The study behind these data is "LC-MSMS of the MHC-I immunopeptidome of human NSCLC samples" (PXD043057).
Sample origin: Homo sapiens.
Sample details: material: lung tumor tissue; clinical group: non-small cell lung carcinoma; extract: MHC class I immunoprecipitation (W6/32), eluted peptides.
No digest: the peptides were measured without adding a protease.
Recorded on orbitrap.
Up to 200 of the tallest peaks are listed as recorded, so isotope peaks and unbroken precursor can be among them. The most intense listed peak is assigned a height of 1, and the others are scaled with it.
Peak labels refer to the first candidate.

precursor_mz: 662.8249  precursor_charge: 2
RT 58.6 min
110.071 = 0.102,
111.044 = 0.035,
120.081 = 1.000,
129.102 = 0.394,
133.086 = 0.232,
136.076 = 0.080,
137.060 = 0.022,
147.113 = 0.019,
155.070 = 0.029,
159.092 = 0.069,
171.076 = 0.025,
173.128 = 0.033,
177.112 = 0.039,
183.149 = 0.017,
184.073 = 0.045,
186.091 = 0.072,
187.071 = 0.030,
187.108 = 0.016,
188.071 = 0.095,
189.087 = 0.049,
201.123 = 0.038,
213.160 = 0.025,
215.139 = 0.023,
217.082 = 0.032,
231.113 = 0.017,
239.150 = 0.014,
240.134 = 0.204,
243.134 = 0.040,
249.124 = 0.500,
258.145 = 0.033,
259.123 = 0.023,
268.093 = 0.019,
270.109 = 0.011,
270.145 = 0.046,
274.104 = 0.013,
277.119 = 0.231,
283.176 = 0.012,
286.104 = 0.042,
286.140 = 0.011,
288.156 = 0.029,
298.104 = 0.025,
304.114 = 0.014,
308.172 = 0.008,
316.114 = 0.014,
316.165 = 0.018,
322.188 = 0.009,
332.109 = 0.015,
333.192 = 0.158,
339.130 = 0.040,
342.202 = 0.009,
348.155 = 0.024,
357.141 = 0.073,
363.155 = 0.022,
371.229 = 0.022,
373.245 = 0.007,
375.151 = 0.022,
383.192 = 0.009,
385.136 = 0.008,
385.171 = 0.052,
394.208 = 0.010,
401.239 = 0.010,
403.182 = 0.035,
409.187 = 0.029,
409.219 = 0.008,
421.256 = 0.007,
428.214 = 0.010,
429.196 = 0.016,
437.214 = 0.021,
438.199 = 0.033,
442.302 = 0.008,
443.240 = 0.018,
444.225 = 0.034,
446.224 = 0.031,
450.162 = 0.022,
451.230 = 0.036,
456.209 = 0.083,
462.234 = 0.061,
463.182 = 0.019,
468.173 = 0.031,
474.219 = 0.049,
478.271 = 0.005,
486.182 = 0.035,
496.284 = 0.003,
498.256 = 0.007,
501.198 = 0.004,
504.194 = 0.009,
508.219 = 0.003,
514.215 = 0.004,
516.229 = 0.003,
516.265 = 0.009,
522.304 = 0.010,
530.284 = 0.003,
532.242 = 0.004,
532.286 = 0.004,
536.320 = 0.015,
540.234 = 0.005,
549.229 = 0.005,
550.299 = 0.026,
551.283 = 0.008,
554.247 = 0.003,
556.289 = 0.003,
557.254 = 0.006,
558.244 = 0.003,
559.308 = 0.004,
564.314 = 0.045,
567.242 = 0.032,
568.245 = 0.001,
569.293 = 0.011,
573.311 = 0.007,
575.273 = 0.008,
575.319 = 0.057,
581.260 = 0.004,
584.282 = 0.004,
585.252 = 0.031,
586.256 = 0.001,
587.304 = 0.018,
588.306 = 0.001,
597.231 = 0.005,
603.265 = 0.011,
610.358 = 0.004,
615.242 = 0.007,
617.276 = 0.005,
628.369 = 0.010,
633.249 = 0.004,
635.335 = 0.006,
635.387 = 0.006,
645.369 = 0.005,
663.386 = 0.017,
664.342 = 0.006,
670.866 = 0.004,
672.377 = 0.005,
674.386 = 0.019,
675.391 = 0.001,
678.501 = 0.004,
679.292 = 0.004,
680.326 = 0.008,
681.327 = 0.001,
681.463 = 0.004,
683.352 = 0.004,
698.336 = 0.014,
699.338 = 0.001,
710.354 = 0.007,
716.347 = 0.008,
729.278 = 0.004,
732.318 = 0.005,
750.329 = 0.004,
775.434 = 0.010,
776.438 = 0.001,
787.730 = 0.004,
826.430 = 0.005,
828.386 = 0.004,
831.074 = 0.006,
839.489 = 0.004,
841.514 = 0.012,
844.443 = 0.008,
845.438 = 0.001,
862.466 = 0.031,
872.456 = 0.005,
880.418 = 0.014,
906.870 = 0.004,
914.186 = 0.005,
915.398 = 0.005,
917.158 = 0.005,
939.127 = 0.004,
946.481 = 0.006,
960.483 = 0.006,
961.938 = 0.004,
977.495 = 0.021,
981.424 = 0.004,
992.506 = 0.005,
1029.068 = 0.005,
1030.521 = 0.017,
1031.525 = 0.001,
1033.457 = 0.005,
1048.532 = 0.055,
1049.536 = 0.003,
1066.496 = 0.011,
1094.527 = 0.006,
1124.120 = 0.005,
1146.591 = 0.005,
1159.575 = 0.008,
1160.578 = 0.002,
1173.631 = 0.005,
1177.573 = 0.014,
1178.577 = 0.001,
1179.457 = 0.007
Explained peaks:
- 333.192: y2 +KW
- 462.234: y3 +E
- 575.319: y4 +I
- 674.386: y5 +V
- 775.434: y6 +T
- 862.466: y7 +S
- 977.495: y8 +D
- 1048.532: y9 +A
- 1177.573: y10 +E
- 277.119: b2 +FE
- 348.155: b3 +A
- 463.182: b4 +D
- 750.329: b7 +STV
- 316.165: y2-NH3
- 444.225: y3-H2O
- 1030.521: y9-H2O
- 633.249: b6-H2O
- 732.318: b7-H2O
- 249.124: a2
- 171.076: ST-H2O internal
- 173.128: TV-CO internal
- 187.071: AD internal
- 189.087: ST internal
- 201.123: TV internal
- 213.160: VI internal
- 215.139: IE-CO internal
- 240.134: EK-H2O internal
- 243.134: IE internal
- 258.145: EK internal
- 270.145: STV-H2O internal
- 274.104: ADS internal
- 286.104: DST-H2O internal
- 288.156: STV internal
- 298.104: EAD-H2O internal
- 304.114: DST internal
- 316.114: EAD internal
- 342.202: VIE internal
- 371.229: IEK internal
- 375.151: ADST internal
- 401.239: STVI internal
- 403.182: DSTV internal
- 120.081: Imm-F
- 159.092: Imm-W
- 675.391: y5 isotope
- 776.438: y6 isotope
- 1031.525: y9-H2O isotope
- 1049.536: y9 isotope
- 1178.577: y10 isotope
First choice: FEADSTVIEKW - very high, 99%
Mods: none
Chemical formula: C61H89N13O20
Monoisotopic mass: 1323.6347 Da
Error: +0.4 ppm
Protein match: Utrophin (UTRN, P46939)
Protein's organism: Homo sapiens
Neutral mass: 1323.635 Da